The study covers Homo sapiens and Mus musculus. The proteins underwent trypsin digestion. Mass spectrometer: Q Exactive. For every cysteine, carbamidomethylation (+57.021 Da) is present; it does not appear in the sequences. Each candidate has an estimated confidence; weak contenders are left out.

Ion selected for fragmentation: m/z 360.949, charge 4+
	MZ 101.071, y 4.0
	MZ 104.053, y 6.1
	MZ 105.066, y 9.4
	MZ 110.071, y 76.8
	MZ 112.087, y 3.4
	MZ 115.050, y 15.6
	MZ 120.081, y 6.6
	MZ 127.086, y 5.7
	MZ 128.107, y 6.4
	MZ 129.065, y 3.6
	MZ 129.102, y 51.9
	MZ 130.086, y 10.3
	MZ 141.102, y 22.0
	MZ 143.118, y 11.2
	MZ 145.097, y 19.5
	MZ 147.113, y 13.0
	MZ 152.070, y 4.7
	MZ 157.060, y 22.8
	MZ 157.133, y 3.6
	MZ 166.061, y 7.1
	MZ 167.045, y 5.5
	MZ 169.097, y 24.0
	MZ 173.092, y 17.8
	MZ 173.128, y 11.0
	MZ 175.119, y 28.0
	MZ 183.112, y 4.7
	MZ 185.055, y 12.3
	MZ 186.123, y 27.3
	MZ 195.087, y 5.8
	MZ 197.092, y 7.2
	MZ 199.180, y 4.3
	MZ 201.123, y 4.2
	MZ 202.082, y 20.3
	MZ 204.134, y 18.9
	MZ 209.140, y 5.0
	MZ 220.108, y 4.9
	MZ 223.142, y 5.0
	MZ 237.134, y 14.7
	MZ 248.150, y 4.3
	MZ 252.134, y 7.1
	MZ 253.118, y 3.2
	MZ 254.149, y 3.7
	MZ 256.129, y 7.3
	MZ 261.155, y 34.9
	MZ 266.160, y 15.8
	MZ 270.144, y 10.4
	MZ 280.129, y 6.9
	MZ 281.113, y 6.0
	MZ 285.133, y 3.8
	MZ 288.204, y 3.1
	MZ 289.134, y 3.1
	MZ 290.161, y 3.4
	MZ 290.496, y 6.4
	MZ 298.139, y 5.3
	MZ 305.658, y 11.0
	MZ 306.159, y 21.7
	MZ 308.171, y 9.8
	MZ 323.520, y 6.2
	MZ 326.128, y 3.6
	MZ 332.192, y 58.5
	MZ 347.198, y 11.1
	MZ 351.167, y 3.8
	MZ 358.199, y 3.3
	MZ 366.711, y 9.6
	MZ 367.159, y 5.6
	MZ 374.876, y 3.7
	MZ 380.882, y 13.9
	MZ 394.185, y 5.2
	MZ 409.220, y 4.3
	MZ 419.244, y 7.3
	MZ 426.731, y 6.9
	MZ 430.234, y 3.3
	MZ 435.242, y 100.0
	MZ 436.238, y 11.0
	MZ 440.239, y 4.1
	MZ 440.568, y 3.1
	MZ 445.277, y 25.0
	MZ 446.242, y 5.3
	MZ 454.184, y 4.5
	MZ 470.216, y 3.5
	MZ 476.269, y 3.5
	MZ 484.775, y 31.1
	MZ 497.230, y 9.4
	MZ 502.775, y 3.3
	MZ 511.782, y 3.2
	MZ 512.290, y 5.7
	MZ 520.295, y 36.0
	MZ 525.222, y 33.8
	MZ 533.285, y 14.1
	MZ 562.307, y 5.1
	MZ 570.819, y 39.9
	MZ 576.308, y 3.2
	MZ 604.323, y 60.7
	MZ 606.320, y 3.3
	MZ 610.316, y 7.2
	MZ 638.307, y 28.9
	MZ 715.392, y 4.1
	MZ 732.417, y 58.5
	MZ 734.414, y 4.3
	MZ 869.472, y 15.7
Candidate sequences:
#1 SNVTAVHKANIMR, probability 99%
Molecular formula: C60H105N21O18S; Theoretical neutral mass: 1439.7667 Da; Backbone bonds with an ion: 11 of 12; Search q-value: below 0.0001; Precursor neutral mass: 1439.767 Da
Explained peaks: y7(2+) at 435.242, immonium H at 110.071, y5 at 604.323, y6 at 732.417, y10(2+) at 570.819, y9(2+) at 520.295, y8(2+) at 484.775, y1 at 175.119, y2 at 306.159, b2 at 202.082, int TA-CO at 145.097, int TA at 173.092, int HK at 266.160, y7 at 869.472, int VH at 237.134, y4 at 533.285, y10(3+) at 380.882, b2-NH3 at 185.055, y9(3+) at 347.198, int VT-CO at 173.128, int AVH at 308.171, y6(2+) at 366.711, y3 at 419.244, y7-NH3(2+) at 426.731, y7(3+) at 290.496, y8(3+) at 323.520, immonium M at 104.053, b9-NH3(2+) at 446.242, y10-NH3(2+) at 562.307, int VH-CO at 209.140, int VT-H2O at 183.112, int TAVH at 409.220, int VT at 201.123, y6-NH3 at 715.392, immonium R-NH3 at 112.087, y6-NH3(2+) at 358.199, y2-NH3 at 289.134
Further peaks fit a co-eluting peptide: MGHAGAIIAGGK/3 at m/z 361.53, with y1 at 147.113, y2 at 204.134, y3 at 261.155, b3 at 326.128, y4 at 332.192, y5 at 445.277, b5 at 454.184, b6 at 525.222, b7 at 638.307